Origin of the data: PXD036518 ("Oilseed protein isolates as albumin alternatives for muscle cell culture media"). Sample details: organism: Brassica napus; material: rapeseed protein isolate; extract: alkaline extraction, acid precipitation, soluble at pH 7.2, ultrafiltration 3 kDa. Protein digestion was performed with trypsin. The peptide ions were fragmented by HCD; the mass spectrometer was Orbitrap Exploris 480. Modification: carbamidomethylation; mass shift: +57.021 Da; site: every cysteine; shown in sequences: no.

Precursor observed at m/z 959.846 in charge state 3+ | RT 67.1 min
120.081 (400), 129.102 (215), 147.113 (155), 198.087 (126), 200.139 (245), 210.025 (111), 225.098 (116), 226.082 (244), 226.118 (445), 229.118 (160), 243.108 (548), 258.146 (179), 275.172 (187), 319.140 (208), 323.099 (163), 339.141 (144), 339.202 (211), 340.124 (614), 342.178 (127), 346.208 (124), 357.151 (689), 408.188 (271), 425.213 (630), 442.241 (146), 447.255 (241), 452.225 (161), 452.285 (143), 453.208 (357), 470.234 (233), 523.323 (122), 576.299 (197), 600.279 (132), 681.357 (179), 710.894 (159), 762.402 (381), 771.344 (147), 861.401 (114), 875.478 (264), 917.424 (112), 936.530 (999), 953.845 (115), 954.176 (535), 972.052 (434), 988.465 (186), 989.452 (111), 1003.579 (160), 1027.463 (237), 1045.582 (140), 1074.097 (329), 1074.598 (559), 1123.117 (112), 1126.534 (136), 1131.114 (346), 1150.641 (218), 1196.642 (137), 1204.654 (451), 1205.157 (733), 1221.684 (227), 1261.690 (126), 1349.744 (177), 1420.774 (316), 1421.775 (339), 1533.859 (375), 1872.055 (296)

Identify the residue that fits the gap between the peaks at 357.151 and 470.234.
Here the gap is 113.083, a match for leucine or isoleucine (L/I) with its residue mass of 113.084.

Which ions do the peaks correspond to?
  936.530 y17++
  1205.157 y22++ isotope
  357.151 b3
  340.124 b3-NH3
  1074.598 y20++ isotope
  243.108 b2
  954.176 prec-NH3+++
  1204.654 y22++
  226.118 int(PQ)
  972.052 y18++
  120.081 imm F
  762.402 y7
  1533.859 y14
  453.208 b4-NH3
  1131.114 y21++
  1421.775 y13 isotope
  1074.097 y20++
  1420.774 y13
  1872.055 y17
  875.478 y8
  226.082 b2-NH3
  447.255 y4
  470.234 b4
  1221.684 y11
  1150.641 y10
  129.102 y1-H2O
  339.202 int(PQI)
  319.140 int(FNG)
  576.299 y5
  275.172 y2
  988.465 b9-H2O
  258.146 y2-NH3
  1349.744 y12
  452.225 b4-H2O
  1003.579 y9
  229.118 int(VE)
  710.894 y13++
  147.113 y1
  771.344 b7-NH3
  442.241 a4
  339.141 b3-H2O
  452.285 int(PQIL)
  1045.582 y19++
  600.279 b5-NH3
  342.178 int(NNI)
  346.208 y3
  523.323 int(PQILA)
  225.098 b2-H2O
  953.845 prec-H2O+++
  917.424 b8-H2O
  989.452 b9-NH3

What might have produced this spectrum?
QNNIFNGFAPQILAQAFKISVETAQK
ID confidence: 0.99

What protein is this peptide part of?
Cruciferin CRU4 (CRU4, P33522, Brassica napus), residues 212 to 237; the same sequence is also encoded elsewhere (other genes: 5).

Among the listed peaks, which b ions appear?
b2, b3 and b4.

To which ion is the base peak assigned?
At m/z 936.530 the ion is y17++, which denotes the last 17 residues (PQILAQAFKISVETAQK), charge 2+.